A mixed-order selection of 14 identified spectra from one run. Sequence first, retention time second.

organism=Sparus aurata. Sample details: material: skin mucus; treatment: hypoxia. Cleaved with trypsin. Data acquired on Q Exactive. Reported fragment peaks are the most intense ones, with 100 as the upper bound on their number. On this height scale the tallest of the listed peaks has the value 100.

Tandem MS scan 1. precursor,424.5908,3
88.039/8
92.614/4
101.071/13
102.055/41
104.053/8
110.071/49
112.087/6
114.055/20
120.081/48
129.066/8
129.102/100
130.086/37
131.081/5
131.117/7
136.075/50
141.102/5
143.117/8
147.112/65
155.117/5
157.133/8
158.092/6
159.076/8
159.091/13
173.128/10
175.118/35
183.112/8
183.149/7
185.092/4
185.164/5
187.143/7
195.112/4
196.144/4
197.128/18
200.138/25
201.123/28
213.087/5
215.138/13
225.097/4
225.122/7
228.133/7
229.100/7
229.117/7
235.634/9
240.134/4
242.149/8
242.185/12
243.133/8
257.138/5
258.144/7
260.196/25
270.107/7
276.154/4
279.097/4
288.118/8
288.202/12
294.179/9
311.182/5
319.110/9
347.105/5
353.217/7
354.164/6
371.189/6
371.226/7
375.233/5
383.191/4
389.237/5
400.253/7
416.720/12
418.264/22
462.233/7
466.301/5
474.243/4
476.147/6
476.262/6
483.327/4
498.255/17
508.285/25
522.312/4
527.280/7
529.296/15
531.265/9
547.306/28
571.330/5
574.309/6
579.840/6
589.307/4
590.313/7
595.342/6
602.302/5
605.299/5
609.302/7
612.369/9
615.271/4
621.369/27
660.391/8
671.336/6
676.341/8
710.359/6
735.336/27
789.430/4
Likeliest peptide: LKLQELEGTIK
Confidence in the match: almost certain, 99%
Annotation:
129.102: y1-H2O
147.112: y1
102.055: imm. E
130.086: y1-NH3
201.123: y4-NH3++
547.306: y5
260.196: y2
418.264: y4
529.296: y5-H2O
101.071: imm. Q
242.185: b2
612.369: b5
288.118: internal EGT
660.391: y6
270.107: internal EGT-H2O
400.253: y4-H2O
579.840: y10++
371.189: internal LQE
595.342: b5-NH3
571.330: y10-NH3++
466.301: b4-NH3
789.430: y7
483.327: b4
Retention time: 75.1 min

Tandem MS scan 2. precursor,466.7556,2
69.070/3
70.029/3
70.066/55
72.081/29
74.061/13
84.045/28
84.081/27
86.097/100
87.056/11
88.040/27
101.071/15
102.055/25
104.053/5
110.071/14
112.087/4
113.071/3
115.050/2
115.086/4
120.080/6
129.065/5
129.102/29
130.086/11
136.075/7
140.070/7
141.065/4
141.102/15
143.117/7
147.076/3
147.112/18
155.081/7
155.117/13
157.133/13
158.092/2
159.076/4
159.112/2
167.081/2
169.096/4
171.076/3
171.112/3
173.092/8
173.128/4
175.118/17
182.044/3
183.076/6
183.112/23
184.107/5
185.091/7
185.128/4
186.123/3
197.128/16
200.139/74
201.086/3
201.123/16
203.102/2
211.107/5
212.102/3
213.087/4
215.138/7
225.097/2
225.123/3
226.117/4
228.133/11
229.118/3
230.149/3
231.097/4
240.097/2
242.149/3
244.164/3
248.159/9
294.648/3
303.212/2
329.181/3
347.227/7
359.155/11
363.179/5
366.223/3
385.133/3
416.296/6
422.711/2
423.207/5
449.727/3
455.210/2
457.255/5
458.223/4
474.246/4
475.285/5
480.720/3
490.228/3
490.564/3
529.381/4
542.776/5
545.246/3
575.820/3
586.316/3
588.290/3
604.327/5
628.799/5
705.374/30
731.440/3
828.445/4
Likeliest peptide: NITEQVTK
Confidence in the match: almost certain, 99%
Annotation:
86.097: imm. L/I
200.139: a2
705.374: y6
72.081: imm. V
129.102: y1-H2O
84.045: imm. E-H2O
84.081: imm. K-NH3
102.055: imm. E
147.112: y1
101.071: imm. Q
74.061: imm. T
130.086: y1-NH3
87.056: a1
359.155: internal TEQ
228.133: b2
248.159: y2
347.227: y3
475.285: y4
604.327: y5
211.107: b2-NH3
458.223: b4
230.149: y2-H2O
329.181: b3
586.316: y5-H2O
Retention time: 23.1 min

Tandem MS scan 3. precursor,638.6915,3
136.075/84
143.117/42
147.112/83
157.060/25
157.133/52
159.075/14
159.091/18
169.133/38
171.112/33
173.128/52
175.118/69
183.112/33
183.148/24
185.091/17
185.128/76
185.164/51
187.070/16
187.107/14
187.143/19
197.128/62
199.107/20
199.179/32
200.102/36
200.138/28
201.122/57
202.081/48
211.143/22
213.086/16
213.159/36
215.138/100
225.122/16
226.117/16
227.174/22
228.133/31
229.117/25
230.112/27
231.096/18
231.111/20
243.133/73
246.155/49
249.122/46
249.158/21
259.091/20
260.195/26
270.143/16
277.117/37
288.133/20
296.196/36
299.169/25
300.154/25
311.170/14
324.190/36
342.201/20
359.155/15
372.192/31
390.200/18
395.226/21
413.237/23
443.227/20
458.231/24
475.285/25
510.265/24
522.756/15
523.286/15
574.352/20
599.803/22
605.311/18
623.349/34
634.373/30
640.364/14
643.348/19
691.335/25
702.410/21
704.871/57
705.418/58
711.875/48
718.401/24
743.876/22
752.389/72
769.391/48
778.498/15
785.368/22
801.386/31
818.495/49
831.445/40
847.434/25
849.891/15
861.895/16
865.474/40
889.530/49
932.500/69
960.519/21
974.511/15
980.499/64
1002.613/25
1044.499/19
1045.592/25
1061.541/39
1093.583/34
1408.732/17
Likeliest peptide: ELVAQVTQLTEQVNTLK
Confidence in the match: almost certain, 99%
Annotation:
215.138: a2
147.112: y1
243.133: b2
932.500: y8
831.445: y7
324.190: b3-H2O
260.195: y2
475.285: y4
299.169: internal VAQ
1045.592: y9
413.237: b4
395.226: b4-H2O
702.410: y6
574.352: y5
342.201: b3
225.122: b2-H2O
359.155: internal TEQ
523.286: b5-H2O
640.364: b6
Retention time: 128.3 min

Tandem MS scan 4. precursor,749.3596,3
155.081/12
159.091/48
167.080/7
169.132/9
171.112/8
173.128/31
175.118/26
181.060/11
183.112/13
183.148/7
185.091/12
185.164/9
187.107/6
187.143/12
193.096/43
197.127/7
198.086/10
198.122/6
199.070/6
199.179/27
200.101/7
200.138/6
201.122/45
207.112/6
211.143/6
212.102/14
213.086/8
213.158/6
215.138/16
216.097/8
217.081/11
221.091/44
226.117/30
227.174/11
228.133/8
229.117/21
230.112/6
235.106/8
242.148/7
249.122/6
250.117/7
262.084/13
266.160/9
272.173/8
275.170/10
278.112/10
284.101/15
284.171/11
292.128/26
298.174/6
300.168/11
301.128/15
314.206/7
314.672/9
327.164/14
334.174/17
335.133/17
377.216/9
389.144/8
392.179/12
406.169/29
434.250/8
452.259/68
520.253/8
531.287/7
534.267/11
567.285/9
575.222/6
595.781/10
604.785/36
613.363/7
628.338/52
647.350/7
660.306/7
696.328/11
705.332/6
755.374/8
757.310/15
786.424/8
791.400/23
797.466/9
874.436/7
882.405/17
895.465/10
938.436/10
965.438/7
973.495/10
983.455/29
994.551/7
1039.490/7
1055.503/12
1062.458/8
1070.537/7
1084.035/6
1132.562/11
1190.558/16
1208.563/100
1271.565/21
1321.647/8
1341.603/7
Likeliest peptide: GYIWNYGAIPQTWEDPAHK
Confidence in the match: almost certain, 99%
Annotation:
1208.563: y10
452.259: y4
159.091: imm. W
221.091: b2
193.096: a2
604.785: y10++
983.455: y8
406.169: internal NYGA
292.128: internal YGA
335.133: internal NYG
334.174: b3
882.405: y7
1190.558: y10-H2O
757.310: internal PQTWED
327.164: internal PQT
284.171: y2
696.328: y6
595.781: y10-H2O++
266.160: y2-H2O
567.285: y5
1321.647: y11
520.253: b4
434.250: y4-H2O
242.148: internal GAI
965.438: y8-H2O
Retention time: 130.5 min

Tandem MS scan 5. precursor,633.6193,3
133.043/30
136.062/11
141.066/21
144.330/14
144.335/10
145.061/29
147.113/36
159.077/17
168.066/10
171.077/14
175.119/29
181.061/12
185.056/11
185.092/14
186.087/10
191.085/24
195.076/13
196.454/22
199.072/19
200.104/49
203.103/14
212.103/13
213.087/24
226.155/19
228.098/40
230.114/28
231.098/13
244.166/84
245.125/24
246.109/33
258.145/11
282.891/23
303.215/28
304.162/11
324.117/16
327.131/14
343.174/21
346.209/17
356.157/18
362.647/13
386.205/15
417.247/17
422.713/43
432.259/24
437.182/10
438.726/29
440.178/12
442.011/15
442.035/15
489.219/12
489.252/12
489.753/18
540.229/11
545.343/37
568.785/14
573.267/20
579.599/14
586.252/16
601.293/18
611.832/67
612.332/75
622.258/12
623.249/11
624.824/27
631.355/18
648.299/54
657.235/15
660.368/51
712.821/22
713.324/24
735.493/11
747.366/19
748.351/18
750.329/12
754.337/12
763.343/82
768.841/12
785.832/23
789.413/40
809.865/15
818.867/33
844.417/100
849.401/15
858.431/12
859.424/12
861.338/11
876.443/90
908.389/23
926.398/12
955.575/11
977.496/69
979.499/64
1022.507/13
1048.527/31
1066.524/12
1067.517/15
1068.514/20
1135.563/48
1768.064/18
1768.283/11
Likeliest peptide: SGTQTEC(cam)SATSEDIERK
Confidence in the match: almost certain, 99%
Annotation:
876.443: y7
763.343: y13++
977.496: y8
648.299: y11++
660.368: y5
1135.563: y10
228.098: b3-H2O
789.413: y6
545.343: y4
147.113: y1
818.867: y14-NH3++
246.109: b3
1048.527: y9
133.043: imm. C(cam)
438.726: y7++
145.061: b2
303.215: y2
432.259: y3
713.324: y12++ isotope
712.821: y12++
356.157: b4-H2O
586.252: b6-H2O
386.205: y6-H2O++
754.337: y13-H2O++
859.424: y7-NH3
858.431: y7-H2O
489.252: y8++
Retention time: 21.0 min

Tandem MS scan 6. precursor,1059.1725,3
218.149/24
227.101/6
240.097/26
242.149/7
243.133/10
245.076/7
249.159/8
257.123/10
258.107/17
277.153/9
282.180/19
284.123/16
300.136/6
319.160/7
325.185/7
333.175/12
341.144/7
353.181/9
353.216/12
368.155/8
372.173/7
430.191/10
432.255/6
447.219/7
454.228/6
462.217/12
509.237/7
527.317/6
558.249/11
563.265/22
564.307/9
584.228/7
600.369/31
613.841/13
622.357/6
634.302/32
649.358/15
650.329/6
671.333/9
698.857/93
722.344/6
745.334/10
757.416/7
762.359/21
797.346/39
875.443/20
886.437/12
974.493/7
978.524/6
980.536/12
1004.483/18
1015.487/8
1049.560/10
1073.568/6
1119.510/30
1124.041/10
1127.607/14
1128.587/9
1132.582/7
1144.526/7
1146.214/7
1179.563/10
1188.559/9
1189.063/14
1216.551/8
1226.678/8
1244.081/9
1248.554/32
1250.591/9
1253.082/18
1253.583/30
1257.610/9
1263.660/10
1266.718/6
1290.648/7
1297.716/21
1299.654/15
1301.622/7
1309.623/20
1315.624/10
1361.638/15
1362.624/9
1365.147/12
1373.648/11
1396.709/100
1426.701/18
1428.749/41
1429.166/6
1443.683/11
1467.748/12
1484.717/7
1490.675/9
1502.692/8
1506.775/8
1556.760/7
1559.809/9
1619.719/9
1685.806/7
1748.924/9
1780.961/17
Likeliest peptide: ATEQQLEEMRVQLEELEDELQATEDAK
Confidence in the match: almost certain, 99%
Annotation:
634.302: y6
1248.554: y11
1253.583: y21++ isotope
1119.510: y10
218.149: y2
563.265: y5
762.359: y7
1309.623: y22++
875.443: y8
1253.082: y21++
1004.483: y9
284.123: b3-H2O
1361.638: y12
1189.063: y20++ isotope
1365.147: y23-NH3++
462.217: y4
333.175: y3
558.249: b5
1443.683: b12
1373.648: y23++
1124.041: y19++
430.191: b4
745.334: y7-NH3
1179.563: y20-H2O++
1315.624: b11
671.333: b6
1244.081: y21-H2O++
1490.675: y13
1619.719: y14
1188.559: y20++
1216.551: b10
372.173: internal LEE
1556.760: b13
1685.806: b14
1429.166: y24-NH3++
722.344: b12++
Another precursor seems to contribute: KLIGDPNLEFVAMPALAPPEVQMDPTLAAK, 3+, precursor 1059.56. Ions: b5 527.317, y6 600.369, y9 974.493, b9 980.536, y10 1073.568, b10 1127.607, b11 1226.678, b12 1297.716, y12 1299.654, y13 1396.709, b13 1428.749, y14 1467.748, y17 1748.924, b17 1780.961
Retention time: 144.5 min

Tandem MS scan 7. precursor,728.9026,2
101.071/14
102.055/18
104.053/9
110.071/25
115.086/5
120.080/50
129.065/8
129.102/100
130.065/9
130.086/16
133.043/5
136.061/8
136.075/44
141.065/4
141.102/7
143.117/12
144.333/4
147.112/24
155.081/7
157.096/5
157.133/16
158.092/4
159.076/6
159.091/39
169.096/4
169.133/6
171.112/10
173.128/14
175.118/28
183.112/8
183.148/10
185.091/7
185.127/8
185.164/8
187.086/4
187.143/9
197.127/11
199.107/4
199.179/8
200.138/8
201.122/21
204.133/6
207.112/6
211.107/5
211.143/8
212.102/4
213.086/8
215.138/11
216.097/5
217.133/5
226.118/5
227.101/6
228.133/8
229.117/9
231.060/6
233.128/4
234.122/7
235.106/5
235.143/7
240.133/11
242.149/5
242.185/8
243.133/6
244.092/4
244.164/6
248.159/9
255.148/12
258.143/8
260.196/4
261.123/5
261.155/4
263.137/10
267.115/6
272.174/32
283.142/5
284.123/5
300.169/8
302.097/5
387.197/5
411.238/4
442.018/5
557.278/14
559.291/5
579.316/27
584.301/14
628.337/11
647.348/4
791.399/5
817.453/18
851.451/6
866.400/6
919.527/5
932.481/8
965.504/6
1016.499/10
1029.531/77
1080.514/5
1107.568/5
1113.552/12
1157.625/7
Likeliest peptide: WLKPDGLIFPDR
Confidence in the match: almost certain, 99%
Annotation:
1029.531: y9
120.080: imm. F
159.091: imm. W
272.174: a2
175.118: y1
579.316: y10++
817.453: y7
300.169: b2
932.481: y8
1157.625: y10
387.197: y3
647.348: y5
411.238: b3-NH3
158.092: y1-NH3
Retention time: 119.5 min

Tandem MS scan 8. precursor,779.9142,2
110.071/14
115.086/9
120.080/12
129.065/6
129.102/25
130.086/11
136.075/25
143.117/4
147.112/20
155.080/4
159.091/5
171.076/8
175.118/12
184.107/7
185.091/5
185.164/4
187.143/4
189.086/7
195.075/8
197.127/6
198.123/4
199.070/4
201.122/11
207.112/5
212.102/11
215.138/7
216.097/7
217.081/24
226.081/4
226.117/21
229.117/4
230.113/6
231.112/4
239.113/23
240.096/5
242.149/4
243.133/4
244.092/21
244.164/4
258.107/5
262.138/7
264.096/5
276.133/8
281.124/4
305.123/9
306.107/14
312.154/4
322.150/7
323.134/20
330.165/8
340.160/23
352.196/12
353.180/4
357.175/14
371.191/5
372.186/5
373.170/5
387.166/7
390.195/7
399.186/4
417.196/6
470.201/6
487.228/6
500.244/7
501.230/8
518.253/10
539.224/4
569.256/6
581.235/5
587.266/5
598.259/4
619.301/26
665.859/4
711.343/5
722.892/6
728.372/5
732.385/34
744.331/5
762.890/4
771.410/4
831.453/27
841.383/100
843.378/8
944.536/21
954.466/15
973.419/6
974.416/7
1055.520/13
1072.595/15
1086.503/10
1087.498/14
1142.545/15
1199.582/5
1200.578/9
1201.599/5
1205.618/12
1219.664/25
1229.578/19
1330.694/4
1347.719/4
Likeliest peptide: NPQFQLVLTQQDK
Confidence in the match: almost certain, 99%
Annotation:
732.385: y6
831.453: y7
619.301: y5
129.102: y1-H2O
1219.664: y10
340.160: b3
944.536: y8
147.112: y1
323.134: b3-NH3
1072.595: y9
120.080: imm. F
212.102: b2
130.086: y1-NH3
518.253: y4
195.075: b2-NH3
501.230: y4-NH3
184.107: a2
390.195: y3
262.138: y2
322.150: b3-H2O
500.244: y4-H2O
722.892: y12++
487.228: b4
470.201: b4-NH3
373.170: y3-NH3
711.343: b6-NH3
372.186: y3-H2O
728.372: b6
598.259: b5-NH3
1347.719: y11
1330.694: y11-NH3
Another precursor seems to contribute: TDLSSTLPSMTYSR, 2+, precursor 779.87. Ions: y1 175.118, b2 217.081, b3 330.165, b4 417.196, y6 744.331, y7 841.383, y8 954.466, y9 1055.520, y10 1142.545, y11 1229.578
Retention time: 90.3 min

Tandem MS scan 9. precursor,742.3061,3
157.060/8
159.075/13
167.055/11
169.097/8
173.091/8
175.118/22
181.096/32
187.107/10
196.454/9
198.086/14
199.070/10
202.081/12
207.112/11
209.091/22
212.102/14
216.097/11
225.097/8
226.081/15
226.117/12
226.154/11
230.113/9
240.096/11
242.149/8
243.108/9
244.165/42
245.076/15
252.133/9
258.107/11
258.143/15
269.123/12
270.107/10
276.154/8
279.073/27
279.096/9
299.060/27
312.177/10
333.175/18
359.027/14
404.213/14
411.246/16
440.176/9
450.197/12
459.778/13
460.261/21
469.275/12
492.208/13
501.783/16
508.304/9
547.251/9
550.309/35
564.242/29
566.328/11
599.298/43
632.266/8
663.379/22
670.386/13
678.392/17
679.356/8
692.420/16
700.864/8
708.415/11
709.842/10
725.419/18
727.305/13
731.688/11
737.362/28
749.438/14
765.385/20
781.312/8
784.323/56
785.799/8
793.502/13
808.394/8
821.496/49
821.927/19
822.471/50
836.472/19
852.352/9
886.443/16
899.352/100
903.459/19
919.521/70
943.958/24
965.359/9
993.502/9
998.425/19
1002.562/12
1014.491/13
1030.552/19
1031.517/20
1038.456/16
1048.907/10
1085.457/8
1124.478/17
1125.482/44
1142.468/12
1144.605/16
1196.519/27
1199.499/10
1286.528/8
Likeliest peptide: FSQEMSAASSGGSVDGYC(cam)AGEK
Confidence in the match: almost certain, 99%
Annotation:
899.352: y8
784.323: y7
564.242: y5
998.425: y9
333.175: y3
258.143: y2-H2O
404.213: y4
212.102: internal SAA-H2O
727.305: y6
492.208: b4
202.081: internal SGG
1142.468: y11
207.112: a2
258.107: internal AGE
240.096: internal AGE-H2O
1199.499: y12
852.352: b8
230.113: internal SAA
1286.528: y13
781.312: b7
276.154: y2
1085.457: y10
Retention time: 59.0 min

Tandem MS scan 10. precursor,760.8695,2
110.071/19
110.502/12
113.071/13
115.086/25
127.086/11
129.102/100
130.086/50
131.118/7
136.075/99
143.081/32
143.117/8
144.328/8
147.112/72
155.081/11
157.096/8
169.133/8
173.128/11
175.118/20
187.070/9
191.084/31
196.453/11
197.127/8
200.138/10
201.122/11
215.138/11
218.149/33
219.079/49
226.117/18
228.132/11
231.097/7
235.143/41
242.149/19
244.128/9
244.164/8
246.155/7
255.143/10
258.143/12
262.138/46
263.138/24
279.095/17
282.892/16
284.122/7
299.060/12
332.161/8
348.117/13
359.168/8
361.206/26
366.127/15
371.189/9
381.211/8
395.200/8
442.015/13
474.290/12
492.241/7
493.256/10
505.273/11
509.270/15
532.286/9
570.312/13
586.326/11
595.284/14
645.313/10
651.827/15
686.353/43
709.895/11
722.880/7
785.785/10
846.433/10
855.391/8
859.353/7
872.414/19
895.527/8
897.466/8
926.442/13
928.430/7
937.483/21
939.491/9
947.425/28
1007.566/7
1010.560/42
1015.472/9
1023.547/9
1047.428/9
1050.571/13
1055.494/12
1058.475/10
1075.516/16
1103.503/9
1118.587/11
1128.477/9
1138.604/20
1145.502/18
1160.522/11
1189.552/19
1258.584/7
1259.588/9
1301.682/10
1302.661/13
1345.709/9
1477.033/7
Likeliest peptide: SMLNKDDNEIVDK
Confidence in the match: almost certain, 99%
Annotation:
129.102: y1-H2O
147.112: y1
130.086: y1-NH3
219.079: b2
262.138: y2
191.084: a2
947.425: y8
361.206: y3
1189.552: y10
1075.516: y9
651.827: y11++
595.284: y10++
1302.661: y11
474.290: y4
1160.522: b10
244.128: y2-H2O
1259.588: b11
1047.428: b9
332.161: b3
Retention time: 37.4 min

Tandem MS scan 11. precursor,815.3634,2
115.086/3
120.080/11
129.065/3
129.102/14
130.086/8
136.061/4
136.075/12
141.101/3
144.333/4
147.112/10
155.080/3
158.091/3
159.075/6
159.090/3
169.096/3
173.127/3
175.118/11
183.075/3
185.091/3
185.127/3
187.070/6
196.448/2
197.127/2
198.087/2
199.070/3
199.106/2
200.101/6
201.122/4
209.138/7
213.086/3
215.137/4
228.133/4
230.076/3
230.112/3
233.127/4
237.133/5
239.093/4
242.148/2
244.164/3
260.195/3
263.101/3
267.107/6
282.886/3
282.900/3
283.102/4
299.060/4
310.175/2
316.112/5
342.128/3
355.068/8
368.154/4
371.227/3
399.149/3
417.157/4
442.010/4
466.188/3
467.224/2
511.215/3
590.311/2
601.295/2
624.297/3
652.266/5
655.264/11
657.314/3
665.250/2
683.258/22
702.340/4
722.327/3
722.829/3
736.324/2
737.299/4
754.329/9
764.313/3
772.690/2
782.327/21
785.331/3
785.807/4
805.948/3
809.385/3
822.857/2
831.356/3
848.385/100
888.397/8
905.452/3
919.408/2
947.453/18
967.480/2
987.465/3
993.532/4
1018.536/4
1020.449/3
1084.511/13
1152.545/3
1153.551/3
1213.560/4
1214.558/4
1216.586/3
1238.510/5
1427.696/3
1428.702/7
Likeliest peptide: GEETEHVPVWC(cam)MR
Confidence in the match: almost certain, 99%
Annotation:
848.385: y6
683.258: b6
782.327: b7
947.453: y7
1084.511: y8
175.118: y1
655.264: a6
754.329: a7
209.138: internal HV-CO
187.070: b2
267.107: internal EH
159.075: a2
237.133: internal HV
652.266: y4
316.112: b3
1214.558: y9 isotope
417.157: b4
368.154: internal TEH
1213.560: y9
399.149: b4-H2O
831.356: y6-NH3
722.829: y11++ isotope
159.090: imm. W
764.313: b7-H2O
466.188: y3
722.327: y11++
158.091: y1-NH3
467.224: internal TEHV
665.250: b6-H2O
197.127: internal VP
Retention time: 72.2 min

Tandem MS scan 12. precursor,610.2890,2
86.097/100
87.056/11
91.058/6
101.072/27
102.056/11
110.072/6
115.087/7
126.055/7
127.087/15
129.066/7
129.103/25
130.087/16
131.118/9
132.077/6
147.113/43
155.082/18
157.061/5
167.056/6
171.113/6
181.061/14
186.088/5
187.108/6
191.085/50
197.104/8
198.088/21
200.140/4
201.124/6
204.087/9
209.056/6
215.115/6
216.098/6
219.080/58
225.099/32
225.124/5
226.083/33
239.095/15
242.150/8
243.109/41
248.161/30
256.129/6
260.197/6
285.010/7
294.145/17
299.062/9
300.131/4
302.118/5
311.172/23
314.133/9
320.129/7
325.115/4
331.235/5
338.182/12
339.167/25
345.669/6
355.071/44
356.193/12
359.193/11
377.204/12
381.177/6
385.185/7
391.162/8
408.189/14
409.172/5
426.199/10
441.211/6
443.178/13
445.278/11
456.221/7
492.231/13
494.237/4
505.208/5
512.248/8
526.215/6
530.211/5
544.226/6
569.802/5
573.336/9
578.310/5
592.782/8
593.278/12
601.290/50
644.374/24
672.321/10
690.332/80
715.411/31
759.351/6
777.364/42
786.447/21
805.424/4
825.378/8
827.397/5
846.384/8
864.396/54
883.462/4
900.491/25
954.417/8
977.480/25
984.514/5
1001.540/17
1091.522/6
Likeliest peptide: QNLSSPTDETK
Confidence in the match: highly likely, 90%
Annotation:
86.097: imm. L/I
690.332: y6
864.396: y8
601.290: prec-H2O++
147.113: y1
777.364: y7
243.109: b2
226.083: b2-NH3
225.099: b2-H2O
248.161: y2
101.072: a1
339.167: b3-NH3
977.480: y9
129.103: y1-H2O
130.087: y1-NH3
443.178: internal PTDE
492.231: y4
593.278: y5
377.204: y3
356.193: b3
338.182: b3-H2O
102.056: imm. E
87.056: imm. N
359.193: y3-H2O
672.321: y6-H2O
426.199: b4-NH3
314.133: internal PTD
825.378: b8-H2O
512.248: b5-H2O
954.417: b9-H2O
846.384: y8-H2O
345.669: y6++
201.124: internal LS
215.115: a2
1091.522: y10
544.226: internal PTDET
759.351: y7-H2O
Another precursor seems to contribute: M(ox)ATNAAAQNAIK, 2+, precursor 610.31. Ions: b2 219.080, y2 260.197, b3 320.129, y3 331.235, y4 445.278, b5 505.208, y5 573.336, y6 644.374, y7 715.411, y8 786.447, y9 900.491, y10 1001.540
Retention time: 21.1 min

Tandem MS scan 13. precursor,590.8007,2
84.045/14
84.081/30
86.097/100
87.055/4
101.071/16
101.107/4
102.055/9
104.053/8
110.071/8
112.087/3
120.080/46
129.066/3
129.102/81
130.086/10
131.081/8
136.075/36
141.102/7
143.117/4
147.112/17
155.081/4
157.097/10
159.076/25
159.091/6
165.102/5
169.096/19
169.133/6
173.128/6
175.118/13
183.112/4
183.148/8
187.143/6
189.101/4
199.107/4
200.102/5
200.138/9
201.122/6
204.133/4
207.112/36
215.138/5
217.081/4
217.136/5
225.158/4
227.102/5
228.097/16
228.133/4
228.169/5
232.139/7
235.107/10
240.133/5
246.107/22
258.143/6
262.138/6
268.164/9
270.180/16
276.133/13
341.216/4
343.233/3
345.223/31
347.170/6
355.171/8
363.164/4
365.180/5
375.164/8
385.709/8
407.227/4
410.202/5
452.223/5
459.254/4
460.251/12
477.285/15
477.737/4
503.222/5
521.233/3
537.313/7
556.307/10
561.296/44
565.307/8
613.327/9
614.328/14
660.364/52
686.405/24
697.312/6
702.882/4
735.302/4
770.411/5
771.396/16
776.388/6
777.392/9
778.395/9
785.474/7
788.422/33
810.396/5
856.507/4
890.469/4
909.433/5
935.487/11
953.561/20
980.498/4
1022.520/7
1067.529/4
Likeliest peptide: TGSFQVTDLGR
Confidence in the match: almost certain, 99%
Annotation:
86.097: imm. L/I
660.364: y6
120.080: imm. F
561.296: y5
788.422: y7
345.223: y3
159.076: b2
246.107: b3
771.396: y7-NH3
101.071: imm. Q
228.097: b3-H2O
84.045: imm. Q-NH3
175.118: y1
460.251: y4
935.487: y8
385.709: y7-H2O++
375.164: b4-H2O
131.081: a2
1022.520: y9
232.139: y2
503.222: b5-H2O
770.411: y7-H2O
363.164: internal SFQ
112.087: imm. R-NH3
521.233: b5
Another precursor seems to contribute: KVPAVPESLLK, 2+, precursor 590.87. Ions: y1 147.112, b2 228.169, y6 686.405, y7 785.474, y8 856.507, y9 953.561
Retention time: 67.2 min

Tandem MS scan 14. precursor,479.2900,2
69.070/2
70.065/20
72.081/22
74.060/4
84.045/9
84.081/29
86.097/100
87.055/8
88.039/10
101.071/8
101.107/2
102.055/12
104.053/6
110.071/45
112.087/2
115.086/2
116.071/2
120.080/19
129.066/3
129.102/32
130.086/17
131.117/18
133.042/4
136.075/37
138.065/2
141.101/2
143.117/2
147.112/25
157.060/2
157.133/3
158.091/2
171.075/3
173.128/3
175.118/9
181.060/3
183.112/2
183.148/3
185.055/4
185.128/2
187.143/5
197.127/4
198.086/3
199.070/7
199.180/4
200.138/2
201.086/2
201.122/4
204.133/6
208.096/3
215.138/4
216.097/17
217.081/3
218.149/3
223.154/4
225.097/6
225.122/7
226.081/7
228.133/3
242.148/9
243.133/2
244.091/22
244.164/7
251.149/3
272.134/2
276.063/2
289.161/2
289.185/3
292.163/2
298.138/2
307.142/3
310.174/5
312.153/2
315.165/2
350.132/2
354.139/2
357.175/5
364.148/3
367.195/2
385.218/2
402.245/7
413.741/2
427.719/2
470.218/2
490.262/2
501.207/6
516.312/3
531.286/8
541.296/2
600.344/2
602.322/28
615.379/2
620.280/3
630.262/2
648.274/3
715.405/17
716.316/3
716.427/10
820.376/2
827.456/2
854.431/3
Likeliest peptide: LQTVNLAAK
Confidence in the match: almost certain, 99%
Annotation:
86.097: imm. L/I
129.102: y1-H2O
84.081: imm. K-NH3
147.112: y1
72.081: imm. V
130.086: y1-NH3
716.427: y7
242.148: b2
84.045: imm. Q-NH3
87.055: imm. N
101.071: imm. Q
225.122: b2-NH3
74.060: imm. T
201.122: y2-NH3
218.149: y2
289.185: y3
516.312: y5
413.741: y8-H2O++
101.107: imm. K
315.165: internal TVN
615.379: y6
827.456: y8-NH3
200.138: y2-H2O
Another precursor seems to contribute: NEIAELNR, 2+, precursor 479.75. Ions: y1 175.118, b2 244.091, y2 289.161, b3 357.175, y3 402.245, y4 531.286, y5 602.322, y6 715.405
Retention time: 37.2 min